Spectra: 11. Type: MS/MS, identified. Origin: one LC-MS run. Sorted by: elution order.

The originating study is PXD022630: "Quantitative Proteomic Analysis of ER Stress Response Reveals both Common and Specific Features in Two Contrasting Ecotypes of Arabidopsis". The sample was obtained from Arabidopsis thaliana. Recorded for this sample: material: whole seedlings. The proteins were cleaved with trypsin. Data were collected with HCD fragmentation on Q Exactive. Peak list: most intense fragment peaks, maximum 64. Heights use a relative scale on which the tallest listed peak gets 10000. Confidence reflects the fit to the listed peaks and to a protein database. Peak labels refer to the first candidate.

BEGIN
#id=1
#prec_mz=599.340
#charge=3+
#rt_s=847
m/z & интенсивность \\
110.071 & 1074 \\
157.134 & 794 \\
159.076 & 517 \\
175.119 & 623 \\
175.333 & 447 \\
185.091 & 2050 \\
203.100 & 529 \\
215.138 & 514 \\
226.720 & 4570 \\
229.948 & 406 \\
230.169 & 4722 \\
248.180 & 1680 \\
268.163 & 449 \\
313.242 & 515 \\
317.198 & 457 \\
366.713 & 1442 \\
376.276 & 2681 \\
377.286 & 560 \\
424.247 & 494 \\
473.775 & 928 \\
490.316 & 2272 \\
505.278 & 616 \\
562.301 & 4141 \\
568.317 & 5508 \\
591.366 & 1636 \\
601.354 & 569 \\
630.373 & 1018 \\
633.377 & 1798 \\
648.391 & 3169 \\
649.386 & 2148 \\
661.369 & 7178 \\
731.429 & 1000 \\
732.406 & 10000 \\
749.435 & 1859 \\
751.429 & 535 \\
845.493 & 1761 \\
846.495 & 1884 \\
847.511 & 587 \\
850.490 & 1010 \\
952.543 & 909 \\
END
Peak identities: y1 376.28, y2 490.32, y3 591.37, y4 648.39, y5 749.44, y6 850.49, y9(2+) 568.32, b1 317.20, b3 505.28, b4 562.30, b5 661.37, b6 732.41, b7 845.49, y4-H2O 630.37, y5-H2O 731.43, y5-NH3(2+) 366.71, a5 633.38, internal TG 159.08, internal TT-H2O 185.09, internal TT 203.10, internal IT 215.14, tag ion 230.17, y1+i 377.29, y4+i 649.39, b7+i 846.50, b7+2i 847.51
Likeliest peptide: [TMT6plex]-SSTGVAITTTGTNK[TMT6plex]
Confidence: 99%
Residues the ladder does not order: S2-T3

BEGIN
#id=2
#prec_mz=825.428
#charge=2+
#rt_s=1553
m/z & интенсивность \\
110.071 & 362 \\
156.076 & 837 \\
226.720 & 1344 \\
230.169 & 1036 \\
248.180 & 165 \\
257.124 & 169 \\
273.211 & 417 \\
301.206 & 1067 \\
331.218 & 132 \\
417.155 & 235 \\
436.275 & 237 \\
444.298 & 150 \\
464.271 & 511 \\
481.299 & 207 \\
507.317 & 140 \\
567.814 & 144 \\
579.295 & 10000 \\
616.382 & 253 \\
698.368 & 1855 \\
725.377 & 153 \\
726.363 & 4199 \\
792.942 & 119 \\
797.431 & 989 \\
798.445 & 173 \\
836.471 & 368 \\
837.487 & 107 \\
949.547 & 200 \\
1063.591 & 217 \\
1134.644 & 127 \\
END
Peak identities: y1 156.08, y2 257.12, y3 417.16, b1 331.22, b2 444.30, b4 616.38, b6 836.47, b7 949.55, b8 1063.59, b9 1134.64, Imm-H 110.07, tag ion 230.17, b6+i 837.49
Likeliest peptide: [TMT6plex]-TLATYGINAVC[Carbamidomethyl]TH
Confidence: 90%
Residues the ladder does not order: A3-T4, Y5-G6

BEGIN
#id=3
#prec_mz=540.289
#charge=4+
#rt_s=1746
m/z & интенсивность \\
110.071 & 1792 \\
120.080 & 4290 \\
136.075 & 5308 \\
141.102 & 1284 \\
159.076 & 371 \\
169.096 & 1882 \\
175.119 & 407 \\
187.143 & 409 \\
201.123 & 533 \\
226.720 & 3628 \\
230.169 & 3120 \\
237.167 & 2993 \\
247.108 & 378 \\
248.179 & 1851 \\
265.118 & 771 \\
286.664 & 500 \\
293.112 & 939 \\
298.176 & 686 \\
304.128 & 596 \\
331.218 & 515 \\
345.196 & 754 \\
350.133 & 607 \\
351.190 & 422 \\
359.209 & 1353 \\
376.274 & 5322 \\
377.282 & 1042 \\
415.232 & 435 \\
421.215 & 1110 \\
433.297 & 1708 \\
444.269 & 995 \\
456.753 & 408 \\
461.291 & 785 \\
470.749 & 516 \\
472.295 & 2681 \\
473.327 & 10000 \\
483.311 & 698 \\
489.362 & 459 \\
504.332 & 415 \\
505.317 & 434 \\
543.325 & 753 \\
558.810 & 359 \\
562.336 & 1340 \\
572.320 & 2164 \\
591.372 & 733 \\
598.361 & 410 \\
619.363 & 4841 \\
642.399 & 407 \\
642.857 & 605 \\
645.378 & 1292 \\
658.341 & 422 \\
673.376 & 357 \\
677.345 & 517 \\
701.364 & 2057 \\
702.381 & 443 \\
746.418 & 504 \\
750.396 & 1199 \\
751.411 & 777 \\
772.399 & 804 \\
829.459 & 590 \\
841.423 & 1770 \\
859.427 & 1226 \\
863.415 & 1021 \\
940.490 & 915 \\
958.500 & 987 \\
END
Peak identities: y1 376.27, y2 473.33, y2(2+) 237.17, b1 345.20, b3 572.32, b4 701.36, b5 772.40, b6 859.43, b7 958.50, b6-H2O 841.42, b7-H2O 940.49, a4 673.38, internal YEG 350.13, Imm-Y 136.08, tag ion 230.17, y1+i 377.28
Likeliest peptide: [TMT6plex]-DVQEASVYEGYTLPK[TMT6plex] at M+1
Confidence: 99%
Residues the ladder does not order: V2-Q3, Y8-L13

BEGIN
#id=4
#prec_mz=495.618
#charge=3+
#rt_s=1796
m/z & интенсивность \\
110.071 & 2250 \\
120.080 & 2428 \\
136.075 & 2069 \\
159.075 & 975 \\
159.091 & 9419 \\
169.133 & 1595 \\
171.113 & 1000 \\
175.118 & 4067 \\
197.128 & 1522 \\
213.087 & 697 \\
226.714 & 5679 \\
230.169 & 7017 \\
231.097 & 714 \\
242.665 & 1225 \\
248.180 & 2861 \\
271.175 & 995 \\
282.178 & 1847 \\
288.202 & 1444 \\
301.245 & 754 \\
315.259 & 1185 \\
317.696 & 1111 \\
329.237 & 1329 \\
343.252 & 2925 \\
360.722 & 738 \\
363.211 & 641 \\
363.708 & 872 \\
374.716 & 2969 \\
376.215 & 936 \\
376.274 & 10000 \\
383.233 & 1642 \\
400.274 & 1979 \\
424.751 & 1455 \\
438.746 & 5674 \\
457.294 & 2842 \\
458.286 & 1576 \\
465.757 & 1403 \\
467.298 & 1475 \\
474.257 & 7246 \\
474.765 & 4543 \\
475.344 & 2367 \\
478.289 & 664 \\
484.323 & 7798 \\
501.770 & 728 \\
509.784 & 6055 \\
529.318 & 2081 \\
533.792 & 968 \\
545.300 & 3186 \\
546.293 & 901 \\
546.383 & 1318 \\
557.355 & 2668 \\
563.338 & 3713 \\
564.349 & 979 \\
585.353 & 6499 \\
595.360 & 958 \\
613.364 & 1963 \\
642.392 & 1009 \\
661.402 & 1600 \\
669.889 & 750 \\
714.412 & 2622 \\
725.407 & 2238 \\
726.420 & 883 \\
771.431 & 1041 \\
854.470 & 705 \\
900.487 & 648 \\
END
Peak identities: y1 175.12, y2 288.20, y4 484.32, y4(2+) 242.67, y5 613.36, y6 714.41, y7 900.49, b1 343.25, b2 400.27, b3 457.29, b4 585.35, b5 771.43, y2-NH3 271.18, y4-NH3 467.30, b6-H2O 854.47, a1 315.26, a4 557.36, Imm-W 159.09, tag ion 230.17
Likeliest peptide: [TMT6plex]-IGGQWTEPVLR
Confidence: 99%
Residues the ladder does not order: P8-V9

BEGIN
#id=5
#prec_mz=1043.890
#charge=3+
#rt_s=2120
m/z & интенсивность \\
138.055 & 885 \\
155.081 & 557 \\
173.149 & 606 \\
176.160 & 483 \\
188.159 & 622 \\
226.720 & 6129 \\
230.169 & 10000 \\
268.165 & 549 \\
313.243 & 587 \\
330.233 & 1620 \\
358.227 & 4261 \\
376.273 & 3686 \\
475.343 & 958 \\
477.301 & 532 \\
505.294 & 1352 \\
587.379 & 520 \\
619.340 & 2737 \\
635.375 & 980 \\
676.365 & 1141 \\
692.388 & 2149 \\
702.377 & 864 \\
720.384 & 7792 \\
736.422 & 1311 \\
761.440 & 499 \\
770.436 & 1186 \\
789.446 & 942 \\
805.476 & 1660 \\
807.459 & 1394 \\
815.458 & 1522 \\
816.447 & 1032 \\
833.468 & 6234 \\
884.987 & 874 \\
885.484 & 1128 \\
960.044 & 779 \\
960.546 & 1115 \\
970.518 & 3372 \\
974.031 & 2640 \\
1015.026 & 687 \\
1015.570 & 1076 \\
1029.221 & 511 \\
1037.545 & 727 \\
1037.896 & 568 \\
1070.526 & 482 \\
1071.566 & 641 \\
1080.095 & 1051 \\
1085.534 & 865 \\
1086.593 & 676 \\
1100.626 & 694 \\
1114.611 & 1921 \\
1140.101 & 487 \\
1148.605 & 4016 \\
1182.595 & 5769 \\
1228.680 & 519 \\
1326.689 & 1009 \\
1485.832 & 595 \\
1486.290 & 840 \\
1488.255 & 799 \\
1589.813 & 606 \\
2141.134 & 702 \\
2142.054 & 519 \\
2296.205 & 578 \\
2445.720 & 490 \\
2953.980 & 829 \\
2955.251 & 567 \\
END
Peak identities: y1 376.27, y2 475.34, y3 635.38, y4 736.42, y5 807.46, y6 970.52, y7 1085.53, y8 1182.60, y9(2+) 770.44, y12(2+) 884.99, y14(2+) 1015.03, y15(2+) 1071.57, y17 2296.21, y17(2+) 1148.61, b1 358.23, b2 505.29, b3 619.34, b4 720.38, b5 833.47, b8 1100.63, b13 1589.81, b14(2+) 974.03, b16(2+) 1080.10, y5-H2O 789.45, y17-NH3(2+) 1140.10, b4-H2O 702.38, b5-H2O 815.46, b5-NH3 816.45, b16-H2O 2141.13, a1 330.23, a2 477.30, a4 692.39, a5 805.48, prec-H2O(3+) 1037.55, prec-NH3(3+) 1037.90, internal PG 155.08, internal IPG 268.17, tag ion 230.17, y12(2+)+i 885.48
Likeliest peptide: [TMT6plex]-QFNTIPGLMEGTAK[TMT6plex]PDYATC[Carbamidomethyl]VK[TMT6plex] at M+1
Confidence: 99%
Residues the ladder does not order: P6-G7, M9-E10, G11-A13

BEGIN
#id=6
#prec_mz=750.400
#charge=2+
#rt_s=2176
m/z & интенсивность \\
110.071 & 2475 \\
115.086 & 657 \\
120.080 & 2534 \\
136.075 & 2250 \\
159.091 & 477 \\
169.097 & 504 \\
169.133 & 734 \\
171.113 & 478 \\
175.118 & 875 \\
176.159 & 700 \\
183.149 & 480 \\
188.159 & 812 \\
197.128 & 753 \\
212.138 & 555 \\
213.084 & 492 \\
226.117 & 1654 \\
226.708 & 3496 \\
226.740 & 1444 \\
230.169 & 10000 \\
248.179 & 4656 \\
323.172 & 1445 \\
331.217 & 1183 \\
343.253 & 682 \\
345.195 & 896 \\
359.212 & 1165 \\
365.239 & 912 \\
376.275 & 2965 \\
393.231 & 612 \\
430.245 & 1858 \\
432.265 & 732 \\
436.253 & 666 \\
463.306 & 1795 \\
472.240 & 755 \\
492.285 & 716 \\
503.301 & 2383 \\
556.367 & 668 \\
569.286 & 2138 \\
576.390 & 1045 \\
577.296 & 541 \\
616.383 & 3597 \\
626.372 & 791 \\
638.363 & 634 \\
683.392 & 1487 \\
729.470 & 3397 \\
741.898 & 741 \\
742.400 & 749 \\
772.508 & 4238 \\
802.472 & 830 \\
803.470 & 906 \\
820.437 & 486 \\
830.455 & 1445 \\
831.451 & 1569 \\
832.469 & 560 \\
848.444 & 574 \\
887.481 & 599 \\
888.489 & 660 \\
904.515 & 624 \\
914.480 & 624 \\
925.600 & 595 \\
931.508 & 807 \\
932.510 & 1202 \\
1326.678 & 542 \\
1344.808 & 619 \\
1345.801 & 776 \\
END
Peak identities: y4 472.24, y5 569.29, b1 359.21, b2 430.25, b4 626.37, b5 683.39, b6 830.46, b7 931.51, a1 331.22, a6 802.47, prec-NH3(2+) 741.90, Imm-F 120.08, tag ion 230.17, prec-NH3(2+)+i 742.40
Likeliest peptide: [TMT6plex]-EAPVGFTPPQLD
Confidence: 95%
Residues the ladder does not order: P3-V4, P9-D12

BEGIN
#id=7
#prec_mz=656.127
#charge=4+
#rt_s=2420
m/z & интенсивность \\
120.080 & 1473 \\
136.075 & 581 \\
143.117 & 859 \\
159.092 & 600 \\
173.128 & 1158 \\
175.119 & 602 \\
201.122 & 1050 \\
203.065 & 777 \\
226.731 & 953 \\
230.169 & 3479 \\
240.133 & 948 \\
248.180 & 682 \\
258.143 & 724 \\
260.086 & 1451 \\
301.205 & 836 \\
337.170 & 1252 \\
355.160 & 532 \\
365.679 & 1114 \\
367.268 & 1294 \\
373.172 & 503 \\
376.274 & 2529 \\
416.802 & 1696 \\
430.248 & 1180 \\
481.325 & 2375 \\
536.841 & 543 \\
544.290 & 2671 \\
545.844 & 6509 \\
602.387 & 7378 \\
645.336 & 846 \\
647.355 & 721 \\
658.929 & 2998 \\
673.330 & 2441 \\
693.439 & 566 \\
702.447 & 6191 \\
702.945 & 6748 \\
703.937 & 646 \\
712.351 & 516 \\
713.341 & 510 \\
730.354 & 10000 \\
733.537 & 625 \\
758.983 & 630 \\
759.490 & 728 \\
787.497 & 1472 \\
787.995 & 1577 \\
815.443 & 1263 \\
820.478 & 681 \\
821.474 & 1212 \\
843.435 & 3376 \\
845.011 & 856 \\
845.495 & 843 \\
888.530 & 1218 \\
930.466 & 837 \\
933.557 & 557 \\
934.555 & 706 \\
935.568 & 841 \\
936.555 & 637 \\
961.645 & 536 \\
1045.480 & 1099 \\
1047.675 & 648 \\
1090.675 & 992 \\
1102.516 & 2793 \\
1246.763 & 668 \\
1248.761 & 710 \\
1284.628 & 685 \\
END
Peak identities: y1 376.27, y2 733.54, y2(2+) 367.27, y3(2+) 416.80, y4 961.65, y4(2+) 481.33, y5 1090.68, y5(2+) 545.84, y6(2+) 602.39, y7(2+) 658.93, y8(2+) 702.45, y9(2+) 758.98, y10(2+) 787.50, y11(2+) 845.01, y12(2+) 888.53, b1 301.21, b2 430.25, b3 544.29, b4 673.33, b5 730.35, b6 843.44, b7 930.47, b8 1045.48, b9 1102.52, y5-H2O(2+) 536.84, y8-H2O(2+) 693.44, y13-NH3(2+) 936.56, b5-H2O 712.35, b11-H2O 1284.63, a4 645.34, a6 815.44, internal LS-CO 173.13, internal LS 201.12, internal SD 203.07, internal GLS-H2O 240.13, internal GLS 258.14, internal SDG 260.09, internal GLSD 373.17, tag ion 230.17, y8(2+)+i 702.95, y9(2+)+i 759.49, y10(2+)+i 788.00
Likeliest peptide: [TMT6plex]-AENEGLSDGLSLIEEVK[TMT6plex]K[TMT6plex] at M+3
Confidence: 99%
Residues the ladder does not order: none

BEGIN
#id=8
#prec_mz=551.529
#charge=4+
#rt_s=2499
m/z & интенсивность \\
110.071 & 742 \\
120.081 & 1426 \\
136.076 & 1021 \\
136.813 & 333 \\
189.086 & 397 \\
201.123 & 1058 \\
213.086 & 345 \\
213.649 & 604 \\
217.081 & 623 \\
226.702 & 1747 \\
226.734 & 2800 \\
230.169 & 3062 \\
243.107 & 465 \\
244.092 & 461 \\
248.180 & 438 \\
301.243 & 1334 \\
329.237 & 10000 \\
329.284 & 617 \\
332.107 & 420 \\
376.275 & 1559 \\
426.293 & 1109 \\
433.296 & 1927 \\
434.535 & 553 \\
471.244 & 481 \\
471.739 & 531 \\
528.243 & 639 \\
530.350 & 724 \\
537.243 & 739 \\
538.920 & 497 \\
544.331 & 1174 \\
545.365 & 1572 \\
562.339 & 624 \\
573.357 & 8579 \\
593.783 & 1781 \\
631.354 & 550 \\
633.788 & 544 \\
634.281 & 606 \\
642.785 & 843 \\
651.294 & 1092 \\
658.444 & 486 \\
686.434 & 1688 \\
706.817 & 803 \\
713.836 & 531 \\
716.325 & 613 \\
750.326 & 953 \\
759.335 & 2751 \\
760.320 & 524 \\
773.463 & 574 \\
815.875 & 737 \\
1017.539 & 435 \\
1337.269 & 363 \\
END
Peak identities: y1 376.28, y2 433.30, y3 562.34, y7(2+) 537.24, y8(2+) 593.78, y9(2+) 651.29, y11(2+) 759.34, y12(2+) 815.88, b1 329.24, b2 426.29, b3 573.36, b4 686.43, b5 773.46, b7 1017.54, y3-H2O 544.33, y7-H2O(2+) 528.24, y9-NH3(2+) 642.79, y10-H2O(2+) 706.82, y11-H2O(2+) 750.33, a1 301.24, a3 545.37, a4 658.44, internal SE-CO 189.09, internal IS 201.12, internal SE 217.08, internal SED 332.11, Imm-F 120.08, tag ion 230.17
Likeliest peptide: [TMT6plex]-VPFISEDIALEC[Carbamidomethyl]EGK[TMT6plex] plus a calcium ion in place of two protons (+37.947 Da), site not determined
Confidence: 90%

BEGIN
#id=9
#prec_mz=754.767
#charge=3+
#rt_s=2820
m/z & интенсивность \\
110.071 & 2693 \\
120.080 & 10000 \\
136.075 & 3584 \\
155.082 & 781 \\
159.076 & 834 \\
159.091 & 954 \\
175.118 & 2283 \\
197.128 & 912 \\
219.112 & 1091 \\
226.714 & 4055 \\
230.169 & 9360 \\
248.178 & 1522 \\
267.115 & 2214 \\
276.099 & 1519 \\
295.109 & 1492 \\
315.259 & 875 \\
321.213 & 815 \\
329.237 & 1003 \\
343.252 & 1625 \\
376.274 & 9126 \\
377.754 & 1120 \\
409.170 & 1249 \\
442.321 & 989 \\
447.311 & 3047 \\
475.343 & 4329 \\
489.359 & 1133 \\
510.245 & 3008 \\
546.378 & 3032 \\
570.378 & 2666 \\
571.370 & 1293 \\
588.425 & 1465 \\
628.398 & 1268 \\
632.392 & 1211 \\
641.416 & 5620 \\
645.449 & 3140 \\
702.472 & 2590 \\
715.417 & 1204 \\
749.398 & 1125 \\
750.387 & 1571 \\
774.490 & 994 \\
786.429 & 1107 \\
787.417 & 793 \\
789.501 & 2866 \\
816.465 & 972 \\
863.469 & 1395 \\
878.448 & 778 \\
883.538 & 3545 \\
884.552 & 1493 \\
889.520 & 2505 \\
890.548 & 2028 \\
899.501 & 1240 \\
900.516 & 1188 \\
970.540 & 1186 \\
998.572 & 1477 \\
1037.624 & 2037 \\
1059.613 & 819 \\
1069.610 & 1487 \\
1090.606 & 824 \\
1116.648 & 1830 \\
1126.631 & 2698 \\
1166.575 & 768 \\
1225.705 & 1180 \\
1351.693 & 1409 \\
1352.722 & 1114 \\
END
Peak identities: y1 376.27, y2 475.34, y3 588.43, y4 645.45, y5 702.47, y6 789.50, y7 890.55, y8 1037.62, b1 329.24, b2 442.32, b3 570.38, b4 641.42, b6 883.54, b7 998.57, b8 1069.61, b9 1126.63, b10 1225.71, Imm-F 120.08, tag ion 230.17, b6+i 884.55
Likeliest peptide: [TMT6plex]-VLQALEN[Deamidated]AGVFTSGGLVK[TMT6plex]
Confidence: 90%
Residues the ladder does not order: L5-E6

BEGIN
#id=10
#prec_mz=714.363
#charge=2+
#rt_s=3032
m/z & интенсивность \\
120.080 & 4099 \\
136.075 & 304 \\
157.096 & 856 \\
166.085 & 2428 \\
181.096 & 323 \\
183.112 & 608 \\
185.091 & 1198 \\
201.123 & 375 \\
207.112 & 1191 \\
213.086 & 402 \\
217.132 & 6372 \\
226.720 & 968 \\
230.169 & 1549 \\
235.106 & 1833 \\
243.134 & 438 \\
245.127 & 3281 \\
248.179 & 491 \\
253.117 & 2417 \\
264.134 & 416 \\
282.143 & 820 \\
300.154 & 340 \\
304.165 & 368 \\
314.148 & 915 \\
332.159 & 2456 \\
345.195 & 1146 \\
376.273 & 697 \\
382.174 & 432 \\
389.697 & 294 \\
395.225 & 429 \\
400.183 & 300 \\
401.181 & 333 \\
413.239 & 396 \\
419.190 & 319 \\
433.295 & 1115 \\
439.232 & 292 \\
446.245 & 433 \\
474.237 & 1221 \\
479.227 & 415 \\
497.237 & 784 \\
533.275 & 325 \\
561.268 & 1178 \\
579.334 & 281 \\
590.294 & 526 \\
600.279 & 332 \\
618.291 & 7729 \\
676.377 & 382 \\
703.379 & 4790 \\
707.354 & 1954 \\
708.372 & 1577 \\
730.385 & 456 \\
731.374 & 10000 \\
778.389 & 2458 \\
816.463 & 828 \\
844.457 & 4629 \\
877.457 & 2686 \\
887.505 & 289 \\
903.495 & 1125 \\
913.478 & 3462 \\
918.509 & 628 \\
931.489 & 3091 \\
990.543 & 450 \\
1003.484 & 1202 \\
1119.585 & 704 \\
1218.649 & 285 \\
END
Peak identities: y1 166.09, y2 253.12, y3 400.18, y4 497.24, b1 345.20, b2 474.24, b3 561.27, b4 618.29, b5 731.37, b6 844.46, b7 931.49, y2-H2O 235.11, y3-H2O 382.17, y4-H2O 479.23, b4-H2O 600.28, b7-H2O 913.48, a2 446.25, a3 533.28, a4 590.29, a5 703.38, a6 816.46, a7 903.50, internal SP-CO 157.10, internal LS-H2O 183.11, internal SP 185.09, internal LS 201.12, internal PF-CO 217.13, internal PF 245.13, internal SPF-H2O 314.15, internal SPF 332.16, internal SPFS 419.19, Imm-F 120.08, tag ion 230.17
Likeliest peptide: [TMT6plex]-DESGILSPFSF
Confidence: 99%
Residues the ladder does not order: none

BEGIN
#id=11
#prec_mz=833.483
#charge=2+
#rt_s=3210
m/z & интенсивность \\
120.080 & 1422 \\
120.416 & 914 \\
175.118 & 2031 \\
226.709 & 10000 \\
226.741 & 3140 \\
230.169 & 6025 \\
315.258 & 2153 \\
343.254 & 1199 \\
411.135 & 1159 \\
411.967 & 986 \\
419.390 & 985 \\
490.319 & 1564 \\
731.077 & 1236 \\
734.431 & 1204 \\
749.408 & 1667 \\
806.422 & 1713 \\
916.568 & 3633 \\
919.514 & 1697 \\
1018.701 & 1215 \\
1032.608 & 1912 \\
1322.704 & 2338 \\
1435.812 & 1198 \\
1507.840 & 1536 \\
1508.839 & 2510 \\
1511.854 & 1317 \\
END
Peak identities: y1 175.12, y8 916.57, y12 1322.70, b1 343.25, b2 490.32, b5 749.41, b6 806.42, b7 919.51, b8 1032.61, a1 315.26, Imm-F 120.08, tag ion 230.17
Likeliest peptide: [TMT6plex]-IFGSDGLIITMLR at M+1
Confidence: 99%
Residues the ladder does not order: G3-D5, I9-L12